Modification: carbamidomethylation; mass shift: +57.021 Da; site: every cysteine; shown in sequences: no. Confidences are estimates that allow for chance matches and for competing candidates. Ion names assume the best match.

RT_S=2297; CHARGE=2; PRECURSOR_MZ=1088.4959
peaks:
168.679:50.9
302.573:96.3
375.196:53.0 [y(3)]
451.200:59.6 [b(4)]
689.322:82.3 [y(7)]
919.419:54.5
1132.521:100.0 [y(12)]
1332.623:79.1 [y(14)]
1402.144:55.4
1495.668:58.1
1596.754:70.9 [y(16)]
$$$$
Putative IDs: {"TPDHETYTVTGAVDGAADEAR": "90%"}
Modified residues: none | Molecular formula: C90H138N26O37 | Calculated monoisotopic mass: 2174.9716 Da | Backbone bonds with an ion: 6 of 20 | Protein: Eisosome protein 1 (ASPBRDRAFT_45014, A0A1L9UGF9) | Location: 516-536 | Species: Aspergillus brasiliensis

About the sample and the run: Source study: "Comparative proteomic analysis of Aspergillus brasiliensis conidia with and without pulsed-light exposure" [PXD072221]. Species of origin: Aspergillus brasiliensis CBS 101740. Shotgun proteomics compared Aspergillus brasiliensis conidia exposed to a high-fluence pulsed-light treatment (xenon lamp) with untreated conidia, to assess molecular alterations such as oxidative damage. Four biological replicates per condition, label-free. Proteins briefly migrated in SDS-PAGE, excised as a single band, cysteines alkylated, trypsin digested; label-free LC-MS/MS on a Q Exactive HF. Experimental condition: strain: CBS 101740; material: conidia; treatment: untreated control; dose: 0 J/cm2. Protein cleavage by trypsin. Data acquired on Q Exactive HF.